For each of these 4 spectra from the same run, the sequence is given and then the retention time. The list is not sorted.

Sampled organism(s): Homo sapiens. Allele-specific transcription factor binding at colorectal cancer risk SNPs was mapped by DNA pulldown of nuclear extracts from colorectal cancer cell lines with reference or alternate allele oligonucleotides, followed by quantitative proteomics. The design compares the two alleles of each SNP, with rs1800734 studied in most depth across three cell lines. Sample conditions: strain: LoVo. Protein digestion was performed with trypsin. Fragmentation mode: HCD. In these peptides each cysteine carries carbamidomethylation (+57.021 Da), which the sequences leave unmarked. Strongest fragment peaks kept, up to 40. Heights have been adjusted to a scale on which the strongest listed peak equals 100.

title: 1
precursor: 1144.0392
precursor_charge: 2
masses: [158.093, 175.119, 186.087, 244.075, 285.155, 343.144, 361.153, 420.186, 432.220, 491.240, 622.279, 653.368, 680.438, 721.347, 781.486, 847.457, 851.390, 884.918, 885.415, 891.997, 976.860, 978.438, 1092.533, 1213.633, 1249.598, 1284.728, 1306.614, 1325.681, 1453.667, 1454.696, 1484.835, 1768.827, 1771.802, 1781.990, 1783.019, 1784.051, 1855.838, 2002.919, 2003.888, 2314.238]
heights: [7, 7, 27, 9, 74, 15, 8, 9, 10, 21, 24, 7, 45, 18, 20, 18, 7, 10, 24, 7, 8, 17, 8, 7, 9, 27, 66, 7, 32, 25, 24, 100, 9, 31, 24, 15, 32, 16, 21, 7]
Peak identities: {"y16": 1768.827, "b3": 285.155, "y12": 1306.614, "y17": 1855.838, "y13": 1453.667, "b2": 186.087, "y5": 622.279, "y4": 491.240, "y6": 721.347, "y8": 978.438, "y18": 2002.919, "y16^2+": 884.918, "b4": 432.220, "y11": 1249.598, "y1": 175.119, "a2": 158.093}
Assignment: NAVFSPSMFGSALQEVMGMQR
Assignment confidence: very strong
RT (min): 219.9

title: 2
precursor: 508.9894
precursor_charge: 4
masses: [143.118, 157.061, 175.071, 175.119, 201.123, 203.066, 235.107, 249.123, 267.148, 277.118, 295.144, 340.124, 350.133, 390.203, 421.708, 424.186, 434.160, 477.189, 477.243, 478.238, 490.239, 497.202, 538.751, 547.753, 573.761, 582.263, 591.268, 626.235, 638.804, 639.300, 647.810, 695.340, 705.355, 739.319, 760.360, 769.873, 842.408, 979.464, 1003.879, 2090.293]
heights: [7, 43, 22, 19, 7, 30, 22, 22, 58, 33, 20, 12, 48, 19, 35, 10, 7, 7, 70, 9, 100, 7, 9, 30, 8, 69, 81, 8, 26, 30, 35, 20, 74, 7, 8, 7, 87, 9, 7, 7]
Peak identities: {"y8^2+": 490.239, "y7": 842.408, "y10^2+": 591.268, "y6": 705.355, "y4": 477.243, "y10-H2O^2+": 582.263, "int. FF-CO": 267.148, "b3": 350.133, "y11^2+": 647.810, "y7^2+": 421.708, "int. FE": 277.118, "y11-NH3^2+": 639.300, "y9^2+": 547.753, "b2": 203.066, "y11-H2O^2+": 638.804, "a2": 175.071, "int. FE-CO": 249.123, "int. FF": 295.144, "y12-H2O^2+": 695.340, "y1": 175.119, "y3": 390.203, "int. SN[+0.9840]H": 340.124, "int. FFE": 424.186, "y8": 979.464, "y9-H2O^2+": 538.751, "b5": 626.235, "y13-NH3^2+": 760.360, "int. LS": 201.123, "b4": 497.202, "b6": 739.319}
Assignment: SDFFELLSN[+0.9840]HHLDSQSR
Assignment confidence: very strong
RT (min): 113.9

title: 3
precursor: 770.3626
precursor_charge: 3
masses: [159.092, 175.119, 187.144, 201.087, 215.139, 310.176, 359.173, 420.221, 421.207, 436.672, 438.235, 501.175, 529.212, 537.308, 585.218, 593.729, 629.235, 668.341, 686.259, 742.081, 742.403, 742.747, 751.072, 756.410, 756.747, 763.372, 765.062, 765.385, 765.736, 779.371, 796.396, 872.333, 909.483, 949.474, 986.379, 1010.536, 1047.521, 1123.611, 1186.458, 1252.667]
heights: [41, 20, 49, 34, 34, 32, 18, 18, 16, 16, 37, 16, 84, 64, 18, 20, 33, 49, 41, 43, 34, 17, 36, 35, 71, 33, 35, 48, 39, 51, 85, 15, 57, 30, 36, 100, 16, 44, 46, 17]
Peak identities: {"y8": 1010.536, "y6": 796.396, "y4": 537.308, "y7": 909.483, "y6-NH3": 779.371, "int. IT-CO": 187.144, "y5": 668.341, "b10": 1186.458, "y9": 1123.611, "b6": 686.259, "imm W": 159.092, "y3": 438.235, "b8": 986.379, "int. AE": 201.087, "int. IT": 215.139, "b5": 629.235, "y2": 310.176, "y3-H2O": 420.221, "int. QMV": 359.173, "y10": 1252.667, "y3-NH3": 421.207, "b4": 501.175, "b7": 872.333}
Assignment: CPQDQGWNAEITLQMVQYK
Assignment confidence: very strong
RT (min): 147.6

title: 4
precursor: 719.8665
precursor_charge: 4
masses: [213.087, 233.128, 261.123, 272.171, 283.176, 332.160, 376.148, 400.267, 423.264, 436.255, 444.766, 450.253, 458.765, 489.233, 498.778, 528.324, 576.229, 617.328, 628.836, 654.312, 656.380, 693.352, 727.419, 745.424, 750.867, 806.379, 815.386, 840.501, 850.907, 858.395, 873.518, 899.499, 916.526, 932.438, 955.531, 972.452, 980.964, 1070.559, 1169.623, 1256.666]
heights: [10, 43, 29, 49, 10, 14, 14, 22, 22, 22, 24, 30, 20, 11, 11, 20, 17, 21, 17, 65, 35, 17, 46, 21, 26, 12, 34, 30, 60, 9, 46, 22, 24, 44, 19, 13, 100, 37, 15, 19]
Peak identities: {"y17^2+": 980.964, "y17^3+": 654.312, "y15^2+": 850.907, "y2": 272.171, "y6": 727.419, "y16^2+": 932.438, "int. PY-CO": 233.128, "y9": 1070.559, "y5": 656.380, "y14^2+": 815.386, "b7-NH3^2+": 450.253, "y7": 840.501, "int. PY": 261.123, "y13^2+": 750.867, "b7": 916.526, "y3": 400.267, "b7-NH3": 899.499, "y4": 528.324, "b7^2+": 458.765, "y11": 1256.666, "y8": 955.531, "int. PYAED": 576.229, "y12^2+": 693.352, "y11^2+": 628.836, "y10": 1169.623, "int. PYA": 332.160, "int. PDY": 376.148, "y17-NH3^2+": 972.452, "y14-H2O^2+": 806.379, "b8-NH3^2+": 498.778, "int. PDYL": 489.233, "b2-NH3": 283.176, "int. PD": 213.087}
Assignment: [+43.0058]-KKKPDYLPYAEDESVDDLAQQKPR
Assignment confidence: very strong
RT (min): 64.4